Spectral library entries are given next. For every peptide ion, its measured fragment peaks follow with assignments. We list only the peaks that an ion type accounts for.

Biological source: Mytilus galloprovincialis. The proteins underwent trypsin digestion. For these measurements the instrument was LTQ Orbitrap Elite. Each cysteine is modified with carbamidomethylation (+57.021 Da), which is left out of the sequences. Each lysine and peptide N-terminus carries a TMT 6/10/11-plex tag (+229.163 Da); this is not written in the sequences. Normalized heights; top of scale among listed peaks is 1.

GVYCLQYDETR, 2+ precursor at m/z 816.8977
133.04/0.115 (immonium C(cam))
136.08/0.236 (immonium Y)
158.09/0.145 (y1-NH3)
175.12/0.489 (y1)
230.17/1.000 (whole tag)
259.14/0.140 (y2-NH3)
276.17/0.539 (y2)
287.19/0.408 (b1)
358.27/0.376 (a2)
386.26/0.375 (b2)
405.21/0.441 (y3)
549.32/0.417 (b3)
681.36/0.215 (a4)
709.35/0.448 (b4)
822.44/0.159 (b5)
1247.53/0.198 (y9)
Confidence in the match: 99%